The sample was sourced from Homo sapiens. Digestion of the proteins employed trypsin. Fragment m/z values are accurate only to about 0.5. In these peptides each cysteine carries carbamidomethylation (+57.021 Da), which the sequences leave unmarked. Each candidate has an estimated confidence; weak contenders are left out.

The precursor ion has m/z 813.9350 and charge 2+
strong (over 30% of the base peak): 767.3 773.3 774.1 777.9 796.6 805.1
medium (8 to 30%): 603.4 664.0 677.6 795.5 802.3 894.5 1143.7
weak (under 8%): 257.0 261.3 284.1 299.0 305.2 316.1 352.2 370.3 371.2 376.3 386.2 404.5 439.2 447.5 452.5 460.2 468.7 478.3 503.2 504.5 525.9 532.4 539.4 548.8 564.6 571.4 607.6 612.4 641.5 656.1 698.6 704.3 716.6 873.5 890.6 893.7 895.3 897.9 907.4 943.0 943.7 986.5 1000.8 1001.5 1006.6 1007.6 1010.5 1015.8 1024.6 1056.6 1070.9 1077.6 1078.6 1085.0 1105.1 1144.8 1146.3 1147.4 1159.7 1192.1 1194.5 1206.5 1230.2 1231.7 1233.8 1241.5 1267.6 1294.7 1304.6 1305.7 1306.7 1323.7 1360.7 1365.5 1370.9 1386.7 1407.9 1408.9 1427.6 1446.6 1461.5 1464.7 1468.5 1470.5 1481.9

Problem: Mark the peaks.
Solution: prec-H2O++ 805.1; b7-NH3+ 795.5; b8-NH3+ 894.5; y6+ 603.4; y11+ 1143.7; b10-NH3+ 1078.6; y7+ 716.6; y7-H2O+ 698.6; b9-NH3+ 1007.6; y10+ 1056.6; b9+ 1024.6; b12-NH3+ 1305.7; y9+ 943.7; y11+ M+1 1144.8; b9-H2O+ 1006.6; b8-NH3+ M+1 895.3; y5+ 532.4; b5+ 571.4; b10-H2O+ 1077.6; y4+ 404.5; b11-NH3+ 1206.5; y3+ 305.2; a12+ 1294.7; b12-NH3+ M+1 1306.7

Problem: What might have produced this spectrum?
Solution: {"QAM[Oxidation]HSLQVLAQVTGK": 0.99}

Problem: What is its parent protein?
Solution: Transformation/transcription domain-associated protein (TRRAP, Q9Y4A5), residues 1259 to 1273.

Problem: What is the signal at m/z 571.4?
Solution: The signal at m/z 571.4 is annotated b5+: the first 5 residues (QAMHS), charge 1+.

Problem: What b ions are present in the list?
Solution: b5 and b9.